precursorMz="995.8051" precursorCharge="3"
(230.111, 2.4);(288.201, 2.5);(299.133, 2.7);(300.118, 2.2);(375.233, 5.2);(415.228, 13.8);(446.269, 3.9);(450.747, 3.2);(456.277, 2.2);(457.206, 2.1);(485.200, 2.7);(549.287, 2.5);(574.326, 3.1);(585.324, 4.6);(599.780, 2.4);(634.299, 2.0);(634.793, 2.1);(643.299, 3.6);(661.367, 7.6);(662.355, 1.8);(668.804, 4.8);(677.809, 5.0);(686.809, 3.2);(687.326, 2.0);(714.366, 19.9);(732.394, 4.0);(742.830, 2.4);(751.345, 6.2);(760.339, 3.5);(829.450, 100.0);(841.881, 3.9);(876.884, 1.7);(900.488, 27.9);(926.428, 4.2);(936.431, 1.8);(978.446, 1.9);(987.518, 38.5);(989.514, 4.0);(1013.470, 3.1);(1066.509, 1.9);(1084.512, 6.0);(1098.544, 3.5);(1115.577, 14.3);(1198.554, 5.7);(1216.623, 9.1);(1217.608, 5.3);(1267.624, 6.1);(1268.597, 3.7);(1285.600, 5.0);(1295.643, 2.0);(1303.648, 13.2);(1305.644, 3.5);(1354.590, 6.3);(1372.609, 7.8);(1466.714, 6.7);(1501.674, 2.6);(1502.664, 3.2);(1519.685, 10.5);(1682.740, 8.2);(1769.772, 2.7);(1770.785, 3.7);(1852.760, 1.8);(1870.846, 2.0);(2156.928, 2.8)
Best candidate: KLDVEEPDSANSSFYSTQSAPASQASLR 0.99
Modifications: none
Elemental formula: C126H197N35O49
Calculated monoisotopic mass: 2984.3999 Da
Interpreted peaks:
(230.111, 2.4) <internal TQ>;(288.201, 2.5) <y2>;(299.133, 2.7) <unknown>;(300.118, 2.2) <internal PDS>;(375.233, 5.2) <y3>;(415.228, 13.8) <y8^2>;(446.269, 3.9) <y4>;(450.747, 3.2) <y9^2>;(456.277, 2.2) <b4>;(457.206, 2.1) <unknown>;(485.200, 2.7) <internal SSFY>;(549.287, 2.5) <y11-18^2>;(574.326, 3.1) <y5>;(585.324, 4.6) <b5>;(599.780, 2.4) <b11^2>;(634.299, 2.0) <b12-18^2>;(634.793, 2.1) <b12-17^2>;(643.299, 3.6) <b12^2>;(661.367, 7.6) <y6>;(662.355, 1.8) <unknown>;(668.804, 4.8) <unknown>;(677.809, 5.0) <b13-18^2>;(686.809, 3.2) <b13^2>;(687.326, 2.0) <unknown>;(714.366, 19.9) <b6>;(732.394, 4.0) <y7>;(742.830, 2.4) <unknown>;(751.345, 6.2) <b14-18^2>;(760.339, 3.5) <b14^2>;(829.450, 100.0) <y8>;(841.881, 3.9) <b15^2>;(876.884, 1.7) <b16-17^2>;(900.488, 27.9) <y9>;(926.428, 4.2) <unknown>;(936.431, 1.8) <unknown>;(978.446, 1.9) <y19-17^2>;(987.518, 38.5) <y10>;(989.514, 4.0) <unknown>;(1013.470, 3.1) <b9>;(1066.509, 1.9) <b10-18>;(1084.512, 6.0) <b10>;(1098.544, 3.5) <y11-17>;(1115.577, 14.3) <y11>;(1198.554, 5.7) <b11>;(1216.623, 9.1) <y12>;(1217.608, 5.3) <unknown>;(1267.624, 6.1) <unknown>;(1268.597, 3.7) <unknown>;(1285.600, 5.0) <b12>;(1295.643, 2.0) <unknown>;(1303.648, 13.2) <y13>;(1305.644, 3.5) <unknown>;(1354.590, 6.3) <b13-18>;(1372.609, 7.8) <b13>;(1466.714, 6.7) <y14>;(1501.674, 2.6) <b14-18>;(1502.664, 3.2) <b14-17>;(1519.685, 10.5) <b14>;(1682.740, 8.2) <b15>;(1769.772, 2.7) <b16>;(1770.785, 3.7) <b16 iso1>;(1852.760, 1.8) <unknown>;(1870.846, 2.0) <b17>;(2156.928, 2.8) <b20>

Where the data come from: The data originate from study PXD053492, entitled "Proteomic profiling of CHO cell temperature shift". The analysed material came from Cricetulus griseus. Sample conditions: strain: CHO-K1 (monoclonal antibody producing); material: cells; medium: SFM-II; treatment: temperature shift to 31 °C. The digesting enzyme was trypsin. Spectra were recorded on Orbitrap Eclipse using HCD fragmentation.